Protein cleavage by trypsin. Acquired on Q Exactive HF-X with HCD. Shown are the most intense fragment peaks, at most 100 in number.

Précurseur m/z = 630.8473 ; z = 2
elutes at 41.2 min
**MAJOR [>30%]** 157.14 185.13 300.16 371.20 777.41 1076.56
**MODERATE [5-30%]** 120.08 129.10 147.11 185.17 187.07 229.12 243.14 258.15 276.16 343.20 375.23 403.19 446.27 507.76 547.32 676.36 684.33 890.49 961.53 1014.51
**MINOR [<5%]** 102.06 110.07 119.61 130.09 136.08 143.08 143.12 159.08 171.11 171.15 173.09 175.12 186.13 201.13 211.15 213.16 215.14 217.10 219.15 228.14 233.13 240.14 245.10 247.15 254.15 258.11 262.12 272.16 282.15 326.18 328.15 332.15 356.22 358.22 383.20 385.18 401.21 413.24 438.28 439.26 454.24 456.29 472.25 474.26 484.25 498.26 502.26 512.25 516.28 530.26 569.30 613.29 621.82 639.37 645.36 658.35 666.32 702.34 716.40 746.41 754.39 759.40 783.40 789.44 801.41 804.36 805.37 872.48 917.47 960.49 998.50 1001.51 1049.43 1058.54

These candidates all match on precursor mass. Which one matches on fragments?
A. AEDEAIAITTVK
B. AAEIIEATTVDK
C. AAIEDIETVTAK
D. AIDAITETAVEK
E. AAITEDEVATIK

Candidate D, AIDAITETAVEK.

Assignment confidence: confident, 99%
Interpreted peaks: [(102.06, "Imm-E"), (129.10, "y1-H2O"), (130.09, "y1-NH3"), (143.12, "int(AV-CO)"), (147.11, "y1"), (157.14, "a2"), (159.08, "int(DA-CO)"), (171.11, "int(AV)"), (173.09, "int(TA)"), (185.13, "b2"), (187.07, "int(DA)"), (201.13, "int(ID-CO)"), (215.14, "int(IT)"), (229.12, "int(ID)"), (258.15, "y2-H2O"), (272.16, "a3"), (276.16, "y2"), (282.15, "b3-H2O"), (300.16, "b3"), (332.15, "int(TET)"), (343.20, "a4"), (371.20, "b4"), (375.23, "y3"), (401.21, "int(DAIT)"), (403.19, "int(TETA)"), (413.24, "int(IDAI)"), (446.27, "y4"), (547.32, "y5"), (658.35, "y6-H2O"), (676.36, "y6"), (759.40, "y7-H2O"), (777.41, "y7"), (872.48, "y8-H2O"), (890.49, "y8"), (961.53, "y9"), (1058.54, "y10-H2O"), (1076.56, "y10")]